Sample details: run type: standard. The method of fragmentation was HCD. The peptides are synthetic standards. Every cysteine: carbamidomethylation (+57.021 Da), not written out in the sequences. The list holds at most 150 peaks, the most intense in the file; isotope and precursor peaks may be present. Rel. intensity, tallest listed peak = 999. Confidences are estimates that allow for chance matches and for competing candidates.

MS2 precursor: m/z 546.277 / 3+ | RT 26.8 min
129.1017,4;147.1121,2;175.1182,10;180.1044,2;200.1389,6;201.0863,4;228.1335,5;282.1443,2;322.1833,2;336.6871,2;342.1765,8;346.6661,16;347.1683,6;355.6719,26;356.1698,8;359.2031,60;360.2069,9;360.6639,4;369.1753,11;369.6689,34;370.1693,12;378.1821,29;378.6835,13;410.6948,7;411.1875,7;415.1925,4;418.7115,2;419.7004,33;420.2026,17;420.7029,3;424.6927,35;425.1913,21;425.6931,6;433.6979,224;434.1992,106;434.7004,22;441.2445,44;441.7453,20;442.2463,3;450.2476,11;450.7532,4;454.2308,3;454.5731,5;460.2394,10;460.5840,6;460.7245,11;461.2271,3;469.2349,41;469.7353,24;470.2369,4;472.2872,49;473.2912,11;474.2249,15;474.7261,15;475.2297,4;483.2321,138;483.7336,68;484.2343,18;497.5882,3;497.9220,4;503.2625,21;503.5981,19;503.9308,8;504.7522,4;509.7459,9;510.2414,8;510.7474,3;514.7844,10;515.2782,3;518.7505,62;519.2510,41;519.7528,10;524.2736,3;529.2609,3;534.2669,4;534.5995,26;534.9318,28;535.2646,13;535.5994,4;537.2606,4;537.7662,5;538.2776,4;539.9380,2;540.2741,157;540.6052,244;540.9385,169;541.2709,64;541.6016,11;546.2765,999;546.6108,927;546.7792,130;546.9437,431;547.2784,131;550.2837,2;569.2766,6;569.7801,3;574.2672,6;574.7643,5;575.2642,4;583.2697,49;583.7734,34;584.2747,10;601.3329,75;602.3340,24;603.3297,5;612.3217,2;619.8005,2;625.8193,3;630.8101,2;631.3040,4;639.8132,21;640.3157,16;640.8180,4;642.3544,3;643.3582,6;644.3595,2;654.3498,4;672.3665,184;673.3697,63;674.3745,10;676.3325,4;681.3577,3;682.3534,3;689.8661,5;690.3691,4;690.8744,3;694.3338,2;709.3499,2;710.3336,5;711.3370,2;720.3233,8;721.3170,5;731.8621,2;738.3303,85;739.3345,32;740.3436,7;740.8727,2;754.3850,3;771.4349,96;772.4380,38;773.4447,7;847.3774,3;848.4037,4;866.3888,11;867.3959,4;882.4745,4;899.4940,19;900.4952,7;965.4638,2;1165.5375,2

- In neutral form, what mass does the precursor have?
  (m/z − 1.00728) × 3 = 1635.809 Da.

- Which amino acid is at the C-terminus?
  Residue: arginine (R).

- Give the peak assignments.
  175.12 y1+ +R; 359.20 y3+ +PS; 180.10 y3++; 472.29 y4+ +L; 601.33 y5+ +E; 672.37 y6+ +A; 336.69 y6++; 771.43 y7+ +V; 899.49 y8+ +Q; 450.25 y8++; 689.87 y11++ +RWH; 754.39 y12++ +E; 503.26 y12+++; 415.19 b3+ +EER; 738.33 b5+ +WH; 369.67 b5++; 866.39 b6+ +Q; 433.70 b6++; 965.46 b7+ +V; 483.23 b7++; 518.75 b8++ +A; 1165.54 b9+ +E; 583.27 b9++; 639.81 b10++ +L; 731.86 b12++ +PS; 342.18 y3-NH3+; 228.13 y4-NH3++; 654.35 y6-H2O+; 882.47 y8-NH3+; 441.24 y8-H2O++; 681.36 y11-NH3++; 720.32 b5-H2O+; 360.66 b5-H2O++; 424.69 b6-H2O++; 474.22 b7-H2O++; 509.75 b8-H2O++; 510.24 b8-NH3++; 574.27 b9-H2O++; 630.81 b10-H2O++; 631.30 b10-NH3++; 710.33 a5+; 540.27 precursor-H2O+++; 540.61 precursor-NH3+++; 546.28 precursor+++; 201.09 internal AE; 360.21 y3+ isotope; 370.17 b5++ isotope; 425.19 b6-H2O++ isotope; 425.69 b6-H2O++ 2nd isotope; 434.20 b6++ isotope; 434.70 b6++ 2nd isotope; 441.75 y8-H2O++ isotope; 442.25 y8-H2O++ 2nd isotope; 450.75 y8++ isotope; 473.29 y4+ isotope; 474.73 b7-H2O++ isotope; 475.23 b7-H2O++ 2nd isotope; 483.73 b7++ isotope; 484.23 b7++ 2nd isotope; 503.60 y12+++ isotope; 503.93 y12+++ 2nd isotope; 510.75 b8-NH3++ isotope; 519.25 b8++ isotope; 519.75 b8++ 2nd isotope; 540.94 precursor-NH3+++ isotope; 541.27 precursor-NH3+++ 2nd isotope; 541.60 precursor-NH3+++ 3rd isotope; 546.61 precursor+++ isotope; 546.94 precursor+++ 2nd isotope; 547.28 precursor+++ 3rd isotope; 574.76 b9-H2O++ isotope; 575.26 b9-H2O++ 2nd isotope; 583.77 b9++ isotope; 584.27 b9++ 2nd isotope; 602.33 y5+ isotope; 640.32 b10++ isotope; 640.82 b10++ 2nd isotope; 673.37 y6+ isotope; 674.37 y6+ 2nd isotope; 690.37 y11++ isotope; 690.87 y11++ 2nd isotope; 711.34 a5+ isotope; 739.33 b5+ isotope; 740.34 b5+ 2nd isotope; 772.44 y7+ isotope; 773.44 y7+ 2nd isotope; 867.40 b6+ isotope; 900.50 y8+ isotope

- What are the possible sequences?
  {"EERWHQVAELPSR": "confident"}